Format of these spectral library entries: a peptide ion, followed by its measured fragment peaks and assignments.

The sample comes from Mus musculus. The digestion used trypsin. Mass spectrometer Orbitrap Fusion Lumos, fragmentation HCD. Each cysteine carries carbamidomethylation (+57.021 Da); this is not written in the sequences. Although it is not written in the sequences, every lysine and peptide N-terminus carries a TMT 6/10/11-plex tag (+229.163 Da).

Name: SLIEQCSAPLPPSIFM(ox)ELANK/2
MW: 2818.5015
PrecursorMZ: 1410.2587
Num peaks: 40
178.201 810
230.170 909 intact tag
317.202 483 b1
376.276 310 y1
395.229 179 int LPPS
402.292 215 a2
430.287 882 b2
490.319 344 y2
514.303 124
515.376 166 a3
543.371 721 b3
561.356 297 y3
644.419 142 a4
672.414 806 b4
674.440 270 y4
754.376 126
772.476 192 a5
800.473 627 b5
803.485 176 y5
886.519 188 y6-CH4SO
932.508 323 y6-H2O
960.502 494 b6
1019.540 247 a7
1029.522 266 b7-H2O
1033.588 264 y7-CH4SO
1047.535 599 b7
1090.577 254 a8
1100.560 419 b8-H2O
1118.572 999 b8
1215.624 138 b9
1300.715 187 a10
1328.707 398 b10
1329.712 420 b10+i
1330.757 183 y10-CH4SO
1331.758 200 y10-CH4SO+i
1427.811 898 y11-CH4SO
1428.813 970 y11-CH4SO+i
1491.808 139 y11
1637.945 155 y13-CH4SO
1638.949 296 y13-CH4SO+i
Conf.: near certain, 99%